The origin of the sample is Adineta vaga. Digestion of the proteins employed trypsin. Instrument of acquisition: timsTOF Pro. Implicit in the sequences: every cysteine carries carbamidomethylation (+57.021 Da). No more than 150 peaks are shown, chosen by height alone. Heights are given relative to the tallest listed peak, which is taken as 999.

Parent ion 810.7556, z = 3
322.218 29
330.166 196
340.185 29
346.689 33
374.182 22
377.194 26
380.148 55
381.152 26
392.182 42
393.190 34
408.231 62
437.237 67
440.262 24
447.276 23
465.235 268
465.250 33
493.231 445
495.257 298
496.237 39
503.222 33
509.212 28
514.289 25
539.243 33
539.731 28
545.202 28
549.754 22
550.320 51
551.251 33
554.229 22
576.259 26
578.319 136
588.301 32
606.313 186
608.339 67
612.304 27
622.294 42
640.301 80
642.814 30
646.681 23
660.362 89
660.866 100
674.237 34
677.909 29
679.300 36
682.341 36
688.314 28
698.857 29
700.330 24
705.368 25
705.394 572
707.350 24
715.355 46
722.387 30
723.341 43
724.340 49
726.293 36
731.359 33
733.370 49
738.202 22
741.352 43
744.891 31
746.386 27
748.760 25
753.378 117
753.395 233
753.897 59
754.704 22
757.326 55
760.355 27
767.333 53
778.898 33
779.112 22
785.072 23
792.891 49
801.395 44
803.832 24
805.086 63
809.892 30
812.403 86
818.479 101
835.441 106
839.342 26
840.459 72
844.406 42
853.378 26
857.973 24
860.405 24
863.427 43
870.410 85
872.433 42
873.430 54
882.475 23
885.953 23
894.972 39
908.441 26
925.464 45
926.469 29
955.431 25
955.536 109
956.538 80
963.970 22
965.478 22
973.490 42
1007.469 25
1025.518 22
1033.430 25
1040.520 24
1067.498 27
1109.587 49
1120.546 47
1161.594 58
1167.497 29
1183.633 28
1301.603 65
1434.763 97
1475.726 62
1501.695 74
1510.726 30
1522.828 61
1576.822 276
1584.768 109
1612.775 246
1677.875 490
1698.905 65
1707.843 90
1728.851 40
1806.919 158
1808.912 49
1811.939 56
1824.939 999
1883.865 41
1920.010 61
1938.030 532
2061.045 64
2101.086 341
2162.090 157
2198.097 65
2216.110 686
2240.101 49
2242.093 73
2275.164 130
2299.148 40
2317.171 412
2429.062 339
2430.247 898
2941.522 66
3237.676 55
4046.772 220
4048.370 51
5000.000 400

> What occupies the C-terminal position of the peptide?
H (histidine).

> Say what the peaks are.
495.257 is y4 | 608.339 is y5 +L | 705.394 is y6 +P | 818.479 is y7 +I | 955.536 is y8 +H | 660.362 is y11 2+ +HNI | 1938.030 is y17 | 2101.086 is y18 +Y | 2216.110 is y19 +D | 2317.171 is y20 +T | 330.166 is b3 +ITD | 493.231 is b4 +Y | 1475.726 is b13 | 1612.775 is b14 +H | 863.427 is b15 2+ +I | 2162.090 is b19 | 2275.164 is b20 +I | 1920.010 is y17-H2O | 2198.097 is y19-H2O | 2299.148 is y20-H2O | 1707.843 is b15-H2O | 465.235 is a4 | 805.086 is precursor-NH3 3+ | 2430.247 is precursor | 340.185 is int LPE | 380.148 is int TDY | 381.152 is int EHN | 437.237 is int PLPE | 550.320 is int PLPEI | 660.866 is y11 2+ isotope | 956.538 is y8 isotope

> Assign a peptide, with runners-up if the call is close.
ITDYVFTAAEHNIHIPLPEIH
Reliability: firm, 98%
Alternative assignments: none

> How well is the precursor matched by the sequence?
The calculated m/z equals 810.7533; accordingly, the error equals +2.9 ppm.

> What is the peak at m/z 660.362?
The ion y11 2+ gives the peak at m/z 660.362; it corresponds to the last 11 residues (HNIHIPLPEIH), charge 2+.

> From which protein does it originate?
Glycosyl hydrolase family 13 catalytic domain-containing protein (EDS130_LOCUS13414, A0A814EPB1, Adineta ricciae), residues 877 to 897; number of other genes with the same peptide: 2.

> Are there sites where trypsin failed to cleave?
None.